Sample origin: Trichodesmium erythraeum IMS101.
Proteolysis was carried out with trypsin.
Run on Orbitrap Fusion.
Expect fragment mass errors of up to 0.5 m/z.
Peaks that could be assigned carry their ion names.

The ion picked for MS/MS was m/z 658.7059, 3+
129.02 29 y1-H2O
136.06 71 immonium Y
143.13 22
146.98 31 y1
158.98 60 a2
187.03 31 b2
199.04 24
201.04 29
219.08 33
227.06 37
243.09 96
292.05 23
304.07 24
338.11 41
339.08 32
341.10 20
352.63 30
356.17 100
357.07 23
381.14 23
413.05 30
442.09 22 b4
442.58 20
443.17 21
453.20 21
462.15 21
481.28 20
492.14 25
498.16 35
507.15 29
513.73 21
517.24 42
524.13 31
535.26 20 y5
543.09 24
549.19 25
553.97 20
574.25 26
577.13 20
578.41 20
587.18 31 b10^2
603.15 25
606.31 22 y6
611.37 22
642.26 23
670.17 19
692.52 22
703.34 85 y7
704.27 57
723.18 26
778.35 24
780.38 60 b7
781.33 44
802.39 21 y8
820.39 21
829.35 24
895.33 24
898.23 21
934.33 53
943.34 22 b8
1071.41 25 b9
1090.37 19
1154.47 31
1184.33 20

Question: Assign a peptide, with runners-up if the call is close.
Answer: SVVRPQLYQTVPASTISK
Certainty: 0.99

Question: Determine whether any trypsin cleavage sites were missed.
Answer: No missed cleavages.

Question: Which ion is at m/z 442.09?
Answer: The peak at m/z 442.09 belongs to b4, i.e. the first 4 residues (SVVR), charge 1+.

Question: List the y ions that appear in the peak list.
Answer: y1, y5, y6, y7 and y8.

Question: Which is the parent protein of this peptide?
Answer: Phycobiliprotein ApcE (Tery_2210, Q112Y5), residues 10 to 27 (not unique: other genes encoding it, 1).